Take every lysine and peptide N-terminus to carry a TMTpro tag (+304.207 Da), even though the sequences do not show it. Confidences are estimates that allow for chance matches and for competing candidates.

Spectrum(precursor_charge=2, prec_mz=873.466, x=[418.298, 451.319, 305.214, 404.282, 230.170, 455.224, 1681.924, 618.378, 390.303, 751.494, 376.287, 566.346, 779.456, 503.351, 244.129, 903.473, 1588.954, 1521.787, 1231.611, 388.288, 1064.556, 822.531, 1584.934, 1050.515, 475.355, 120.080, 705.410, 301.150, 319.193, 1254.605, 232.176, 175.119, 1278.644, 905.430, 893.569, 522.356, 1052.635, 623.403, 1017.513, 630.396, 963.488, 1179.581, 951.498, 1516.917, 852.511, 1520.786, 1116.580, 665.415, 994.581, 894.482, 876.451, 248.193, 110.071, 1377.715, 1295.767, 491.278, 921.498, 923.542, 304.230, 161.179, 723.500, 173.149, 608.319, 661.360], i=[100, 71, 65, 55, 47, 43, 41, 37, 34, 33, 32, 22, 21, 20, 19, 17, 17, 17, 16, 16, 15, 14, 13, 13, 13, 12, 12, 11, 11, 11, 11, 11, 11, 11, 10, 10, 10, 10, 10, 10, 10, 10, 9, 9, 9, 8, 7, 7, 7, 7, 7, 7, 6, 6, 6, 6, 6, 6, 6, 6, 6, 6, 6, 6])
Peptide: VVDSM[Oxidation]DNVDK
Est. probability: 0.99
Runners-up: none
Calculated monoisotopic mass: 1744.9162 Da | Bond coverage: 9 of 9 | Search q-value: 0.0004 | Source protein: Large ribosomal subunit protein uL29m (Mrpl47, Q8K2Y7) | Protein positions: 137-146 | Taxon: Mus musculus | Measured neutral mass: 1744.917 Da | Residues whose order the peaks leave open: none
Peak assignments:
305.214: cleaved tag
376.287: a1
404.282: b1
451.319: y1
475.355: a2
503.351: b2
566.346: y2
618.378: b3
665.415: y3
705.410: b4
779.456: y4
894.482: y5
903.473: b6-CH4SO
1017.513: b7-CH4SO
1064.556: y7-CH4SO
1116.580: b8-CH4SO
1179.581: y8-CH4SO
1231.611: b9-CH4SO
1278.644: y9-CH4SO

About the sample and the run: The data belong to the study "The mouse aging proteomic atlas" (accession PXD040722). The specimen is from Mus musculus. For digestion, trypsin was used. The instrument used was Orbitrap Fusion Lumos.